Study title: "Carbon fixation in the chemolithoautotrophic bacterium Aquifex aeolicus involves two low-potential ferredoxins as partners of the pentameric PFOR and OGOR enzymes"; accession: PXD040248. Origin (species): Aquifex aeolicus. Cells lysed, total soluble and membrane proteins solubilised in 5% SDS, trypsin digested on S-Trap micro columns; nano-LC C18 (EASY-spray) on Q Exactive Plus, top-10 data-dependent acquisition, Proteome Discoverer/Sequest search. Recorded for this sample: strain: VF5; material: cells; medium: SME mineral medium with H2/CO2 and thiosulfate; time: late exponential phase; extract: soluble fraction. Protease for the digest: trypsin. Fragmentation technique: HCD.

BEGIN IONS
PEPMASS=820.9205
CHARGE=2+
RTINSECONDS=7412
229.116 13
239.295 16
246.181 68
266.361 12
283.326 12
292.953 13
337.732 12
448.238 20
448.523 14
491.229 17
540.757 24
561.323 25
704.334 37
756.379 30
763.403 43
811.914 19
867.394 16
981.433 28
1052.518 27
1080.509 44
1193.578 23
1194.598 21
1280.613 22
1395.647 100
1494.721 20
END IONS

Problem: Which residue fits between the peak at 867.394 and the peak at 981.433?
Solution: The gap amounts to 114.039; the matching residue is asparagine (N) at residue mass 114.043.

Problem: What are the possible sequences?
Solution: DRGEFVYNVLSDVK
Est. probability: 99%

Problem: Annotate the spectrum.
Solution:
* 246.181 = y2
* 448.238 = y4
* 491.229 = b8++
* 540.757 = b9++
* 561.323 = y5
* 704.334 = b6
* 763.403 = y13++
* 811.914 = precursor-H2O++
* 867.394 = b7
* 981.433 = b8
* 1052.518 = a9
* 1080.509 = b9
* 1193.578 = b10
* 1280.613 = b11
* 1395.647 = b12
* 1494.721 = b13